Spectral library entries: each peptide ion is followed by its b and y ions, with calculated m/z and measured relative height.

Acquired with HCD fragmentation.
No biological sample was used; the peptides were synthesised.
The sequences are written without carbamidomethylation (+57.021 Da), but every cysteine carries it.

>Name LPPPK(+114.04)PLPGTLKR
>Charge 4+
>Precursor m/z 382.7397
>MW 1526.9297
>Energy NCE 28
mz: 175.119, int: 70 [y1]
mz: 211.144, int: 380 [b2]
mz: 259.176, int: 20 [y4^2+]
mz: 287.687, int: 20 [y5^2+]
mz: 294.524, int: 40 [y8^3+]
mz: 303.214, int: 30 [y2]
mz: 308.197, int: 40 [b3]
mz: 324.197, int: 80 [b5^2+]
mz: 336.214, int: 979 [y6^2+]
mz: 372.724, int: 80 [b6^2+]
mz: 375.236, int: 10 [y9^3+]
mz: 392.756, int: 70 [y7^2+]
mz: 405.250, int: 20 [b4]
mz: 407.587, int: 50 [y10^3+]
mz: 416.298, int: 50 [y3]
mz: 439.938, int: 240 [y11^3+]
mz: 441.282, int: 220 [y8^2+]
mz: 472.289, int: 30 [y12^3+]
mz: 506.303, int: 10 [b9^2+]
mz: 517.346, int: 60 [y4]
mz: 562.351, int: 10 [y9^2+]
mz: 574.367, int: 250 [y5]
mz: 610.877, int: 40 [y10^2+]
mz: 613.369, int: 20 [b11^2+]
mz: 647.388, int: 170 [b5]
mz: 659.404, int: 30 [y11^2+]
mz: 671.420, int: 999 [y6]
mz: 744.440, int: 40 [b6]
mz: 784.504, int: 30 [y7]
mz: 881.557, int: 30 [y8]

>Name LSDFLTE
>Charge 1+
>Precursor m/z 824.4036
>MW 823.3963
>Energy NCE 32
mz: 148.060, int: 40 [y1]
mz: 201.123, int: 120 [b2]
mz: 249.108, int: 290 [y2]
mz: 316.150, int: 999 [b3]
mz: 463.219, int: 559 [b4]
mz: 576.303, int: 130 [b5]
mz: 677.350, int: 50 [b6]

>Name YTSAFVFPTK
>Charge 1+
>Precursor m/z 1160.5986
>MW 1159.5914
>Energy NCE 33
mz: 147.113, int: 110 [y1]
mz: 248.160, int: 200 [y2]
mz: 265.118, int: 80 [b2]
mz: 345.213, int: 999 [y3]
mz: 352.150, int: 60 [b3]
mz: 423.187, int: 110 [b4]
mz: 492.282, int: 859 [y4]
mz: 570.256, int: 270 [b5]
mz: 591.350, int: 130 [y5]
mz: 669.324, int: 160 [b6]
mz: 738.419, int: 90 [y6]
mz: 816.393, int: 50 [b7]
mz: 896.488, int: 50 [y8]